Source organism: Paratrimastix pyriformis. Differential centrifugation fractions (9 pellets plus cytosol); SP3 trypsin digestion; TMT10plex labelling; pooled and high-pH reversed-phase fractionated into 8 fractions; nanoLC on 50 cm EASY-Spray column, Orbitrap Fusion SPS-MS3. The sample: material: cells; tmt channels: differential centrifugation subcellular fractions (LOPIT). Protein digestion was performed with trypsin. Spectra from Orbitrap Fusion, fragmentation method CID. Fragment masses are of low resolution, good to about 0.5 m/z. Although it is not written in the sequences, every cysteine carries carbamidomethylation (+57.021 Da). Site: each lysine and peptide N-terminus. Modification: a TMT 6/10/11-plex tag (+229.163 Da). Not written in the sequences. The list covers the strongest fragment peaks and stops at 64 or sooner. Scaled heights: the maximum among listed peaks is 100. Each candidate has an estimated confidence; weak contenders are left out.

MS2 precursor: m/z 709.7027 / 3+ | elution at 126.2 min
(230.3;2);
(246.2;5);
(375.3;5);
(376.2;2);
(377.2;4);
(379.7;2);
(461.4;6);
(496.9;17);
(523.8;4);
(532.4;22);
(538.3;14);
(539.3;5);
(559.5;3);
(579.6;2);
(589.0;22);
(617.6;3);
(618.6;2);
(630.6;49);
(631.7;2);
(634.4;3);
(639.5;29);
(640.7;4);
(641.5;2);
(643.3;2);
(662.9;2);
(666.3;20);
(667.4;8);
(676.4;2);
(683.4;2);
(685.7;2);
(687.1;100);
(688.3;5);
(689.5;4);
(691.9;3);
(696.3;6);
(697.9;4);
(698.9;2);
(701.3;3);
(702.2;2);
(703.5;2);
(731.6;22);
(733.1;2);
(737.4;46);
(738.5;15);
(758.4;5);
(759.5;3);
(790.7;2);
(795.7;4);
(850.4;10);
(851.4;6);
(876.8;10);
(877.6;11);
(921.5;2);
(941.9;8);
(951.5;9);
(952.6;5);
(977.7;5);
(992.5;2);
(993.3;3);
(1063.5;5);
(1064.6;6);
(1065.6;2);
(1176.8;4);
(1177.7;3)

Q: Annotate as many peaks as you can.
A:
246.2  y2
375.3  y3
538.3  y4
666.3  y5
737.4  y6
850.4  y7
951.5  y8
1064.6  y9
685.7  y12++
643.3  b4
758.4  b5
992.5  b7
496.9  b7++
1063.5  b8
532.4  b8++
1176.8  b9
589.0  b9++
639.5  b10++
731.6  b12++
876.8  b14++
941.9  b15++
676.4  y12-H2O++
630.6  b10-H2O++
687.1  b11-H2O++
376.2  y3 13C
539.3  y4 13C
667.4  y5 13C
738.5  y6 13C
759.5  b5 13C
851.4  y7 13C
952.6  y8 13C
1065.6  y9 13C
1177.7  b9 13C

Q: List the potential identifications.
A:
  DVAQDYAALTLAQYEAR: very strong, 99%

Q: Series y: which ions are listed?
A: y2, y3, y4, y5, y6, y7, y8, y9 and y12.

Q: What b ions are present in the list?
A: b4, b5, b7, b8, b9, b10, b12, b14 and b15.

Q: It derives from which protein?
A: Protein Abitram (PAPYR_8551, A0ABQ8UCT8), residues 51 to 67.

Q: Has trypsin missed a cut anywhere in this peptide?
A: Count: 0.